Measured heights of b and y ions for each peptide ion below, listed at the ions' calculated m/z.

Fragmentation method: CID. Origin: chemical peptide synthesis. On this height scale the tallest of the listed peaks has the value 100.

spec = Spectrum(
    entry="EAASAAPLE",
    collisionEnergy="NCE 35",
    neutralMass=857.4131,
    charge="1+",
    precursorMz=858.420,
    peakList=[(261.14,1,"y2"),(272.12,3,"b3"),(358.20,58,"y3"),(359.16,8,"b4"),(429.23,19,"y4"),(430.19,4,"b5"),(500.27,8,"y5"),(501.23,65,"b6"),(587.30,8,"y6"),(598.28,9,"b7"),(658.34,10,"y7"),(711.37,100,"b8"),(729.38,15,"y8")]
)

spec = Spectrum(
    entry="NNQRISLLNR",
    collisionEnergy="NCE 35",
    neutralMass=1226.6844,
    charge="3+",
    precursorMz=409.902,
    peakList=[(175.12,3,"y1"),(201.63,11,"y3^2"),(229.09,14,"b2"),(257.13,11,"b4^2"),(258.17,11,"y4^2"),(289.16,31,"y2"),(301.68,9,"y5^2"),(313.67,23,"b5^2"),(357.15,34,"b3"),(358.23,5,"y6^2"),(402.25,92,"y3"),(436.28,27,"y7^2"),(470.27,8,"b8^2"),(500.31,100,"y8^2"),(513.25,16,"b4"),(515.33,52,"y4"),(527.29,3,"b9^2"),(557.33,33,"y9^2"),(602.36,50,"y5"),(626.34,8,"b5"),(713.37,6,"b6"),(715.45,3,"y6"),(826.45,2,"b7")]
)

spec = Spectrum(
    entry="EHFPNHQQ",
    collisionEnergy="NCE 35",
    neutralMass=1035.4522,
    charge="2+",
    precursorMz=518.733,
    peakList=[(267.11,31,"b2"),(275.14,7,"y2"),(385.68,3,"y6^2"),(414.18,69,"b3"),(445.70,10,"b7^2"),(454.21,14,"y7^2"),(623.29,100,"y5"),(625.27,3,"b5"),(770.36,59,"y6"),(890.39,7,"b7")]
)

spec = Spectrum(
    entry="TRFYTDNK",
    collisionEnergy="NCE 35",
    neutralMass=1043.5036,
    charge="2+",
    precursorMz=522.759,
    peakList=[(258.16,4,"b2"),(261.16,48,"y2"),(376.18,1,"y3"),(405.22,2,"b3"),(477.23,4,"y4"),(568.29,9,"b4"),(669.34,6,"b5"),(784.36,100,"b6"),(787.36,4,"y6"),(898.41,9,"b7")]
)